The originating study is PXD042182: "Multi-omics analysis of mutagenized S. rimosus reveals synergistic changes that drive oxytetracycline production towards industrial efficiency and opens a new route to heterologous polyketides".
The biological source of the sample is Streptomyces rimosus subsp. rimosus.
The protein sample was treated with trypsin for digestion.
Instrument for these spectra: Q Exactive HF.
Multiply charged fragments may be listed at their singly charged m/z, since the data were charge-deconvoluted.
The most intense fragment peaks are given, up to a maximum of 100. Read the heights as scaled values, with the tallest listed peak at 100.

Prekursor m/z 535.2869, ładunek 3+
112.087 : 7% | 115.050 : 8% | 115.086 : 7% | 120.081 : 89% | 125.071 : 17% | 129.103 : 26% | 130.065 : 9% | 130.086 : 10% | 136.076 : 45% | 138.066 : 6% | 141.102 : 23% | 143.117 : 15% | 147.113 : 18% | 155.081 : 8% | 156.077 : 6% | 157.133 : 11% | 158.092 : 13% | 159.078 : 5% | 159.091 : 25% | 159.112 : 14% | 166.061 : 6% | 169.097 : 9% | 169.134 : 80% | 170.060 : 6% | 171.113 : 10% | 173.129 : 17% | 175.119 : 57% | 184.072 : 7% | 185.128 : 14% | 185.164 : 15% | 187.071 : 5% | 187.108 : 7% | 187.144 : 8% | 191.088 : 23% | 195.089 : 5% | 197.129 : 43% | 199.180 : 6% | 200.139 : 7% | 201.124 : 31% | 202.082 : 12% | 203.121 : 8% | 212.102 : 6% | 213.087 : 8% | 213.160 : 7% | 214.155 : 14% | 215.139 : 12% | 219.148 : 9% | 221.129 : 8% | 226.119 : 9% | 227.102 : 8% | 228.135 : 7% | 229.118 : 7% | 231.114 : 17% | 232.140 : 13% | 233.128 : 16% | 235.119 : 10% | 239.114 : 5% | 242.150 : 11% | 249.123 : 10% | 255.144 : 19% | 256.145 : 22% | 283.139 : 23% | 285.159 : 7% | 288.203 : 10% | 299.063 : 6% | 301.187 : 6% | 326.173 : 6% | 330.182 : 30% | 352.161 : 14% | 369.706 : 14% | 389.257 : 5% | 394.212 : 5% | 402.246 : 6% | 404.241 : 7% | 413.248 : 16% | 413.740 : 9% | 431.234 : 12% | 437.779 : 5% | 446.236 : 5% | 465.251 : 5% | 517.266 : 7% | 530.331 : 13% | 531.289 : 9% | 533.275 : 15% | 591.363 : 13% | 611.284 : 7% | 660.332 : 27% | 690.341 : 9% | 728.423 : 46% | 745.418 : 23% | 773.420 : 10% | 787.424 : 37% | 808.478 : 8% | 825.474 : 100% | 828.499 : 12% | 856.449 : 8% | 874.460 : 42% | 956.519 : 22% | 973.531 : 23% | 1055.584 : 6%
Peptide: GGSVFTVMPHGVLFR, 0.99
Modifications: none; Calculated monoisotopic mass: 1602.8341 Da; Mass error: +3.0 ppm; Intensity explained: 28%; Backbone bonds with an ion: 8 of 14; Observed mass: 1602.839 Da; Order not shown by the fragments: V4-T6, G11-F14
Explained peaks: 112.087 [R-NH3 immonium] | 115.050 [b2] | 120.081 [F immonium] | 158.092 [y1-NH3] | 175.119 [y1] | 184.072 [b3-H2O] | 202.082 [b3] | 283.139 [b4-H2O] | 413.248 [y7^2] | 591.363 [y5] | 728.423 [y6] | 745.418 [y13^2] | 825.474 [y7] | 956.519 [y8] | 1055.584 [y9]